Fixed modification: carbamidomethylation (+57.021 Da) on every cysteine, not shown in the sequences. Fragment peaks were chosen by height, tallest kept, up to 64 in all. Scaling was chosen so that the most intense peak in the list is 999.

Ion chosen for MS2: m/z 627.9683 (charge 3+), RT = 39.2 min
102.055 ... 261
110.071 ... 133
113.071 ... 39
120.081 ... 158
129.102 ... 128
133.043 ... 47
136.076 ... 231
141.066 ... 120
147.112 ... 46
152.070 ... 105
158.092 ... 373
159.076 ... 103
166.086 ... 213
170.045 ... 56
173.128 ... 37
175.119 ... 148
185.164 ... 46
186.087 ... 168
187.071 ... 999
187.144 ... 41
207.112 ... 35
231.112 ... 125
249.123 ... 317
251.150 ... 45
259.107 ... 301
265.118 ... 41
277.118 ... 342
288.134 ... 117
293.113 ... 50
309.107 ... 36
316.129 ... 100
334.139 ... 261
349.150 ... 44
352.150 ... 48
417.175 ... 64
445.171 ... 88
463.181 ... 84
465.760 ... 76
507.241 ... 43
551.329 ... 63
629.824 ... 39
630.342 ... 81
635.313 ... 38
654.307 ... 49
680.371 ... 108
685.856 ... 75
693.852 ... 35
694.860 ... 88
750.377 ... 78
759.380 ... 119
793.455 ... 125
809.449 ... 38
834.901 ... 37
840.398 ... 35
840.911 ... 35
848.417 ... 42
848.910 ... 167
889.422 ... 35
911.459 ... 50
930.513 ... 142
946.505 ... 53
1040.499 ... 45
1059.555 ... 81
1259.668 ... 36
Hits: unassigned
Observed mass: 1880.883 Da

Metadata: organism=Homo sapiens. Sample details: material: right atrium biopsy; clinical group: mitral valve regurgitation; fraction: 9. Digestion protease: trypsin. Recorded with HCD fragmentation (instrument: Q Exactive).